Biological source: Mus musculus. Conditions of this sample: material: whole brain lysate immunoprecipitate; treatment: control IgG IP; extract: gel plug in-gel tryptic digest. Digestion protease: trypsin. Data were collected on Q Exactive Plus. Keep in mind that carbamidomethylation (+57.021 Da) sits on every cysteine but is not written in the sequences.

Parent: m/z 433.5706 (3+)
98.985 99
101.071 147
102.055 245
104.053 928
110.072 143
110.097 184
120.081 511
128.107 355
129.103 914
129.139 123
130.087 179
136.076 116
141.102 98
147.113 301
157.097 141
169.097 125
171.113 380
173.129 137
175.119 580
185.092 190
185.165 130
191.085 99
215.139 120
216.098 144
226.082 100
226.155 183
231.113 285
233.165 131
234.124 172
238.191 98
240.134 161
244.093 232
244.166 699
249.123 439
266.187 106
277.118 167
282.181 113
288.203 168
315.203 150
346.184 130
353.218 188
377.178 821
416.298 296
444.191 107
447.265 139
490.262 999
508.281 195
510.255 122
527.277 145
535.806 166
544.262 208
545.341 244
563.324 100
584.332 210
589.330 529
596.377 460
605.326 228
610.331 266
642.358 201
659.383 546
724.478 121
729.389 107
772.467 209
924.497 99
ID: MPSMQKPALAPK (99%)
Elemental formula: C57H99N15O15S2
Precursor error: +1.0 ppm
Organism: Mus musculus
Observed mass: 1297.690 Da
Assignments: Imm-M = 104.053, y1-H2O+ = 129.103, y2+ = 244.166, y6+ = 596.377, y1+ = 147.113, y11++ = 584.332, y2-H2O+ = 226.155, y1-NH3+ = 130.087, y10++ = 535.806, y3+ = 315.203, Imm-Q = 101.071, y7+ = 724.478